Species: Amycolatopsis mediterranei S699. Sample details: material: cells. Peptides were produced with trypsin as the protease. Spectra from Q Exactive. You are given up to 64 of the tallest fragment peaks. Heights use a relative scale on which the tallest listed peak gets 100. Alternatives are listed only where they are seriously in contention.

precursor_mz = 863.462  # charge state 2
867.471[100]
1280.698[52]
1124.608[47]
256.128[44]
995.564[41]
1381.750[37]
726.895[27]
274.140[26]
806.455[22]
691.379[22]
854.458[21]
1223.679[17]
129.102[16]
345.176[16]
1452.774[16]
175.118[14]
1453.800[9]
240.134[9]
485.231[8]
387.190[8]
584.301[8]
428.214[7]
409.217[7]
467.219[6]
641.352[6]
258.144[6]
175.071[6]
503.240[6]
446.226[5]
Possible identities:
1. SSVATGVEKPFLTAYR (confidence 99%)
Chemical formula: C78H124N20O24
Calculated mass: 1724.9097 Da
Share of listed intensity explained: 90%
Protein's organism: Amycolatopsis mediterranei
Residues the ladder does not order: P10-T13, A14-Y15
Explained peaks: 175.12 = y(1) | 409.22 = y(3) | 867.47 = y(7) | 995.56 = y(8) | 1124.61 = y(9) | 1223.68 = y(10) | 1280.70 = y(11) | 1381.75 = y(12) | 691.38 = y(12)^2 | 1452.77 = y(13) | 726.90 = y(13)^2 | 175.07 = b(2) | 274.14 = b(3) | 345.18 = b(4) | 446.23 = b(5) | 503.24 = b(6) | 256.13 = b(3)-H2O | 428.21 = b(5)-H2O | 485.23 = b(6)-H2O | 584.30 = b(7)-H2O | 854.46 = parent-H2O^2 | 240.13 = int. EK-H2O | 258.14 = int. EK | 387.19 = int. TGVE